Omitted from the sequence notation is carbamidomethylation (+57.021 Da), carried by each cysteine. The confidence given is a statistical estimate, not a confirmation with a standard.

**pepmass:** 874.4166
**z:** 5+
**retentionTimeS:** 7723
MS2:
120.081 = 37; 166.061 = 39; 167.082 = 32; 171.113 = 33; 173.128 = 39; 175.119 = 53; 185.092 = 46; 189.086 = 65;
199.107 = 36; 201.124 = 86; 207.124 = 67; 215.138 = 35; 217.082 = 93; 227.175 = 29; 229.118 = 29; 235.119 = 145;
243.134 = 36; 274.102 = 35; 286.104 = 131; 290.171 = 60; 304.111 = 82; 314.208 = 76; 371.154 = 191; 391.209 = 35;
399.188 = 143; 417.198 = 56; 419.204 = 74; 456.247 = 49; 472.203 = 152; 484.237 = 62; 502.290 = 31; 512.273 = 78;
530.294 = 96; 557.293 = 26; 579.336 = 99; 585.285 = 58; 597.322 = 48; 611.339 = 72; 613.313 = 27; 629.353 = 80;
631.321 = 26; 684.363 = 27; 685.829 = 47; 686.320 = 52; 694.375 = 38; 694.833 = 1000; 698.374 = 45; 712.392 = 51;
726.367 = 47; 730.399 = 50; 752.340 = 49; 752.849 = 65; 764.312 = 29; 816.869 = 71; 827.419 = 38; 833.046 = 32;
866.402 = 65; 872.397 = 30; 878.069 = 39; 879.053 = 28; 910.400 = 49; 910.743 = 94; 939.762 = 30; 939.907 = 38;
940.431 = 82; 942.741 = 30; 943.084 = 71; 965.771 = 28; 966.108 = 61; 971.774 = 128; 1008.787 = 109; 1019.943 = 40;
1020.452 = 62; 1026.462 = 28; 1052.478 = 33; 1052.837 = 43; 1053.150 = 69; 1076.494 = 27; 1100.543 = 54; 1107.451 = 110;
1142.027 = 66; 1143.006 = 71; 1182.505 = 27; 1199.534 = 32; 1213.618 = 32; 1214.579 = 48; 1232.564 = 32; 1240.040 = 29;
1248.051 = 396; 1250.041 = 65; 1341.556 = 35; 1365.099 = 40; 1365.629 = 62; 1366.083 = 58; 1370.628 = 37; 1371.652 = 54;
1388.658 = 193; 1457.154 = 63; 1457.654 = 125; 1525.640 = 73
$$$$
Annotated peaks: 175.12 (y1+ +R), 579.34 (y4+ +FTR), 290.17 (y4++), 1388.66 (y11+), 694.83 (y11++), 752.34 (y12++ +D), 816.87 (y13++ +E), 866.40 (y14++ +V), 1019.94 (y16++ +CF), 1076.49 (y17++ +L), 1142.03 (y18++ +M), 1199.53 (y19++ +D), 1248.05 (y20++ +P), 878.07 (y21+++ +H), 1365.10 (y22++ +P), 910.40 (y22+++), 1457.15 (y24++ +PS), 971.77 (y24+++), 1052.48 (y26+++ +LE), 217.08 (b2+ +SE), 304.11 (b3+ +S), 417.20 (b4+ +L), 629.35 (b6+ +LV), 730.40 (b7+ +T), 1100.54 (b11+), 1213.62 (b12+ +I), 1026.46 (y8-NH3+), 1370.63 (y11-H2O+), 1371.65 (y11-NH3+), 685.83 (y11-H2O++), 686.32 (y11-NH3++), 286.10 (b3-H2O+), 399.19 (b4-H2O+), 512.27 (b5-H2O+), 611.34 (b6-H2O+), 712.39 (b7-H2O+), 189.09 (a2+), 167.08 (internal PS-H2O), 171.11 (internal TP-CO), 173.13 (internal SL-CO), 185.09 (internal PS), 199.11 (internal TP), 201.12 (internal SL), 207.12 (internal PH-CO), 215.14 (internal LE-CO), 227.18 (internal LL), 229.12 (internal DI), 235.12 (internal PH), 243.13 (internal LE), 274.10 (internal SAD), 314.21 (internal SLL), 371.15 (internal PSAD), 419.20 (internal PSPH), 484.24 (internal PSADI), 597.32 (internal PSADIL), 764.31 (internal PDMLCF), 120.08 (imm(F)), 752.85 (y12++ 13C), 910.74 (y22+++ 13C), 1020.45 (y16++ 13C), 1457.65 (y24++ 13C)
Top hit: SESLLVTPSADILEPSPHPDMLCFVEDPTFGYEDFTRR (0.99)
Mods: only the fixed ones | Elemental formula: C194H291N47O64S2 | Monoisotopic mass: 4367.0402 Da | Bonds covered: 21 of 37 | Protein: Sestrin-2 (SESN2, P58004) | Taxon: Homo sapiens | Measured neutral mass: 4367.047 Da | Order not fixed by the main ion series: S1-E2, L5-V6, P8-D11, L13-E14, P15-S16, C23-F24, P28-D34, F35-R37

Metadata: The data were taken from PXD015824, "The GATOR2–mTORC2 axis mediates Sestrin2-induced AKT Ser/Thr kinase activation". Species sampled: Homo sapiens. Experimental condition: strain: HepG2; material: cell lysate; extract: anti-Flag pull-down; time: 24 h after adenovirus. The digest was prepared with trypsin. Run on Orbitrap Fusion, fragmented with HCD.